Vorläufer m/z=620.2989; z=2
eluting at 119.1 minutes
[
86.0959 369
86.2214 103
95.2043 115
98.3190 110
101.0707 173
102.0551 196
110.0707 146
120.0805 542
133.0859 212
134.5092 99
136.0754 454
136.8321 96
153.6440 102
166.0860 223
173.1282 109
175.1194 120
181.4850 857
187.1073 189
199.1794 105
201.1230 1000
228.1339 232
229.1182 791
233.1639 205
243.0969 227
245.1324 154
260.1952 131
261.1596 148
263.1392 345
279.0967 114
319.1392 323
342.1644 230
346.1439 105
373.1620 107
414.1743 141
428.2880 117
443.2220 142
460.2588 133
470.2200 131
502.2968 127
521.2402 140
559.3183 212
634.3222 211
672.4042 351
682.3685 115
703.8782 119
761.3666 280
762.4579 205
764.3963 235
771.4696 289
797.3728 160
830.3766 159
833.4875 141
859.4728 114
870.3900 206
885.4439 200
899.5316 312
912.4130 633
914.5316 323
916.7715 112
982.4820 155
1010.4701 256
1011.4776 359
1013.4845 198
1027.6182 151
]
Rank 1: DLVDYITTHY - 99%
Modified residues: none; Backbone bonds with an ion: 6 of 9; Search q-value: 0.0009; Protein match: Mitochondrial-processing peptidase subunit beta (PMPCB, O75439); Residues: 225-234; Termini: one end was not made by the enzyme; Residues whose order the peaks leave open: D1-L2, H9-Y10
Assignments:
- imm(L/I), 86.0959
- imm(H), 110.0707
- imm(Y), 136.0754
- a2, 201.1230
- b2, 229.1182
- y2, 319.1392
- b4, 443.2220
- y4, 521.2402
- y5, 634.3222
- y6, 797.3728
- y7, 912.4130
- y8, 1011.4776

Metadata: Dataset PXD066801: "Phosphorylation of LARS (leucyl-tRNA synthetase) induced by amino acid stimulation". The sample derives from Homo sapiens. The study asks which post-translational modifications leucyl-tRNA synthetase (LARS) acquires when cells are stimulated with amino acids, linked to its lysosomal, mTORC1-activating role. FLAG-tagged LARS expressed in HEK293T cells was affinity-purified after 24 h amino acid starvation or after 1 h amino acid restimulation, and the LARS gel band was analysed for phosphorylation. Sample details: strain: HEK293T; material: cells; genotype: overexpression of FLAG-tagged LARS; extract: anti-FLAG affinity purification, in-gel digest of LARS band. Enzyme used for proteolysis: trypsin. Instrument for these spectra: Orbitrap Eclipse.